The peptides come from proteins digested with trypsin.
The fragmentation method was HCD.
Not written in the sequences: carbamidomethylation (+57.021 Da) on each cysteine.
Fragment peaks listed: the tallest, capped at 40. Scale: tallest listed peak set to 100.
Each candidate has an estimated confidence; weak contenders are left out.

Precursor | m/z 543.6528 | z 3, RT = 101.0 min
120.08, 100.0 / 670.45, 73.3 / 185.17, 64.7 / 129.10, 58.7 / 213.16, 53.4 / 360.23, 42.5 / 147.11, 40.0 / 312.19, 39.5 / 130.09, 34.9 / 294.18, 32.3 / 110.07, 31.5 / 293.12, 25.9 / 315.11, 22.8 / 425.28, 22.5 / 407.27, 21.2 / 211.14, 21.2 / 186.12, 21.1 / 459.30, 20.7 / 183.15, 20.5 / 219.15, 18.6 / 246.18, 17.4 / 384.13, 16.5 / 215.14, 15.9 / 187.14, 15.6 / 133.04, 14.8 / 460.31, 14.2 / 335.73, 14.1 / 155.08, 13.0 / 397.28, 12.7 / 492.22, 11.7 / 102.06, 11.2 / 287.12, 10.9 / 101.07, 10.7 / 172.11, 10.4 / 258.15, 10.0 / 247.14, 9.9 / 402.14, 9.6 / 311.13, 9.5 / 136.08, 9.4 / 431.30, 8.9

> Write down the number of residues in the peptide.
15 residues in total.

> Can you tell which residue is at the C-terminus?
Lysine, K.

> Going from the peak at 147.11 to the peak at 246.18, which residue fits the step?
Gap of 99.07 observed, consistent with residue mass 99.07 for valine (V).

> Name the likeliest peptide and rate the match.
IVFVPGCSVPLTIVK
Conf.: firm

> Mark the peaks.
| m/z | ion |
|---|---|
| 147.11 | y(1) +K |
| 246.18 | y(2) +V |
| 460.31 | y(4) +TI |
| 670.45 | y(6) +PL |
| 335.73 | y(6)²⁺ |
| 213.16 | b(2) +IV |
| 360.23 | b(3) +F |
| 459.30 | b(4) +V |
| 129.10 | y(1)-H2O |
| 130.09 | y(1)-NH3 |
| 185.17 | a(2) |
| 431.30 | a(4) |
| 155.08 | int PG |
| 183.15 | int PL-CO |
| 187.14 | int LT-CO |
| 211.14 | int PL |
| 215.14 | int LT |
| 219.15 | int VF-CO |
| 247.14 | int VF |
| 294.18 | int PLT-H2O |
| 312.19 | int PLT |
| 315.11 | int PGC |
| 402.14 | int PGCS |
| 425.28 | int PLTI |
| 120.08 | imm(F) |
| 133.04 | imm(C(cam)) |

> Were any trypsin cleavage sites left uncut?
No site was missed.

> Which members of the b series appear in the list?
b2, b3 and b4.

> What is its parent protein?
Arginine--tRNA ligase, cytoplasmic (Rars1, Q9D0I9), residues 363 to 377.

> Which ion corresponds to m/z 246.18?
m/z 246.18 is y(2): the last 2 residues (VK), charge 1+.